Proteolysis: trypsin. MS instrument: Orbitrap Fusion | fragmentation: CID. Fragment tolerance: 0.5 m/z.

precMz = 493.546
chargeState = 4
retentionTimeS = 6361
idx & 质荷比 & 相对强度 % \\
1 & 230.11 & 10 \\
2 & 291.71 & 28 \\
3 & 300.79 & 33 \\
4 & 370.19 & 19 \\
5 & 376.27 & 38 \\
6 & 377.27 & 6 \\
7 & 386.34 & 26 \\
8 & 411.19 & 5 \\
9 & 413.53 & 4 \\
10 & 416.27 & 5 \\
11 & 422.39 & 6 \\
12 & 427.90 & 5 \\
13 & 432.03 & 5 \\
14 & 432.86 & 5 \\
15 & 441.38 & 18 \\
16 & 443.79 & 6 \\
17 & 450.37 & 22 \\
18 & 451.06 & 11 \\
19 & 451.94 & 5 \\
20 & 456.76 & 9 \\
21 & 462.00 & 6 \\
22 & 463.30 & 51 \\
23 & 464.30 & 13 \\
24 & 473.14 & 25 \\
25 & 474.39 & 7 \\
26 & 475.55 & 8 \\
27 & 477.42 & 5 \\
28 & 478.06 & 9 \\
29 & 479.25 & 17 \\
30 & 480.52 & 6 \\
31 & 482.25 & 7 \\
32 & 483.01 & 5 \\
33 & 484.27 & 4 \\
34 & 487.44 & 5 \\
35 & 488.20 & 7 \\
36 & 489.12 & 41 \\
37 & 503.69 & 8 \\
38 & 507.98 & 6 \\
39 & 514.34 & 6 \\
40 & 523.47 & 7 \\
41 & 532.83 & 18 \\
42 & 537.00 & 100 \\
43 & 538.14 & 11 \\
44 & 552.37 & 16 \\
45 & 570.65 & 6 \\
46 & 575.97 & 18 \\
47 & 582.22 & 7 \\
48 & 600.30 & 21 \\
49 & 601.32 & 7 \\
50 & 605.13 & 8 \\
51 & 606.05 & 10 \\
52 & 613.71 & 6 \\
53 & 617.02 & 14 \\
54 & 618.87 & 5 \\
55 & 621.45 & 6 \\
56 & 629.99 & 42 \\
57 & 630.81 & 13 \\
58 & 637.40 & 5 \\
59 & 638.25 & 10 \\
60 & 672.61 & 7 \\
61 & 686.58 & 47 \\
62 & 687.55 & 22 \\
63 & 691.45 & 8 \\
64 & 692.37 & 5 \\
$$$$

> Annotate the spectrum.
376.27 → y1
463.30 → y2
600.30 → y3
450.37 → y5^2
479.25 → b4^2
537.00 → b5^2
629.99 → b6^2
686.58 → b7^2
300.79 → y5^3 or y3^2
489.12 → p-H2O^4
377.27 → y1 isotope
464.30 → y2 isotope
601.32 → y3 isotope

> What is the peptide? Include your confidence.
* (tmt)-K(tmt)QLEDWLHSK(tmt) [near certain, 99%]

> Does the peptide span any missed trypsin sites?
The missed-cleavage count is 1, with no cut after K1.

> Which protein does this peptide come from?
DNA repair protein RAD50 (RAD50, Q92878), residues 574 to 583.